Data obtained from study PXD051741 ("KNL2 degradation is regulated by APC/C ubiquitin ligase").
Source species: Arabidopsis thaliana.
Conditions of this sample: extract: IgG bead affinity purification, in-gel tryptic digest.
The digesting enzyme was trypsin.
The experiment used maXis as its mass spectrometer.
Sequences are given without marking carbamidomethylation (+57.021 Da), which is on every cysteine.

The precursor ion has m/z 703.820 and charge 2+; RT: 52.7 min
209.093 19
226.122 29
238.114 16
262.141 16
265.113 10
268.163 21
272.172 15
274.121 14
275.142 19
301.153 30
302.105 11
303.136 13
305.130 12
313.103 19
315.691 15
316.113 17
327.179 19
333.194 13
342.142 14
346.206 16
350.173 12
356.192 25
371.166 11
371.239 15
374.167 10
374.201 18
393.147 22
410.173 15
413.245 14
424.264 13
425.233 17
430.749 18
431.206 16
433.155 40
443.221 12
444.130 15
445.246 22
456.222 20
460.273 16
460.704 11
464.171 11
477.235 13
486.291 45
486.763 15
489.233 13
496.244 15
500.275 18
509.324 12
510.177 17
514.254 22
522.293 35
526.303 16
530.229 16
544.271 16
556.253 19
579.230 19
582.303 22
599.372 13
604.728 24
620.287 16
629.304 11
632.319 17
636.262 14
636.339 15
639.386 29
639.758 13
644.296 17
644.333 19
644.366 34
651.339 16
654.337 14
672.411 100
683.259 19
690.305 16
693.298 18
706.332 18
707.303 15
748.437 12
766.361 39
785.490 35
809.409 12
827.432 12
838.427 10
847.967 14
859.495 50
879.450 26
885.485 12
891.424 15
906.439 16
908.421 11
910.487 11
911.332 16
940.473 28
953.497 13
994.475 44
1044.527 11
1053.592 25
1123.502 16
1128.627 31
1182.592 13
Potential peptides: {"[Gln->pyro-Glu]-QTAEDLDEFLDK": "90%"}
PTMs: cyclisation to pyroglutamate on the N-terminus; Calculated mass: 1405.6249 Da; Share of listed intensity explained: 12%; Cleavages seen: 7 of 11
Explained peaks: 262.141 is y2; 522.293 is y4; 651.339 is y5; 766.361 is y6; 879.450 is y7; 994.475 is y8; 1123.502 is y9; 489.233 is y8-NH3^2+; 510.177 is b5-H2O